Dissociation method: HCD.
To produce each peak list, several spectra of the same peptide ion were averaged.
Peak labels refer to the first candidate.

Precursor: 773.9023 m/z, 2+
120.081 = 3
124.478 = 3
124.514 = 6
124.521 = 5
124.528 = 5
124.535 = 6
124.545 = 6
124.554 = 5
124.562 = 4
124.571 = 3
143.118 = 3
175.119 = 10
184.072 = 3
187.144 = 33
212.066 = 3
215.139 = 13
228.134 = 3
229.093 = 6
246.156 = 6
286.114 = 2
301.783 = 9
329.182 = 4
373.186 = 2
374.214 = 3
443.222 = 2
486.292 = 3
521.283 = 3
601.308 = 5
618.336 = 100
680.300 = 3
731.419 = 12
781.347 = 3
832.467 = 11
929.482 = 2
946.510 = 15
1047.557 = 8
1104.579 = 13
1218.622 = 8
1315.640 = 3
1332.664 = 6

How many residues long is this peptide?
14 amino acid residues.

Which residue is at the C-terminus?
Arginine (R).

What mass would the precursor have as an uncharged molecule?
Neutral mass = 2 × (m/z − 1.00728) = 1545.790 Da.

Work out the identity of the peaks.
175.119 [y1], 246.156 [y2], 374.214 [y3], 521.283 [y4], 618.336 [y5], 731.419 [y6], 832.467 [y7], 946.510 [y8], 1047.557 [y9], 1104.579 [y10], 1218.622 [y11], 1332.664 [y12], 215.139 [b2], 329.182 [b3], 443.222 [b4], 1315.640 [y12-NH3], 187.144 [a2], 228.134 [int. LN], 229.093 [int. NN], 286.114 [int. NNG], 373.186 [int. PFQ], 120.081 [immonium F]

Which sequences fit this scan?
TLNNGTNTIPFQAR, almost certain

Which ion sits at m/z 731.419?
For m/z 731.419, the assignment is y6: the last 6 residues (IPFQAR), charge 1+.

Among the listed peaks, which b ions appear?
b2, b3 and b4.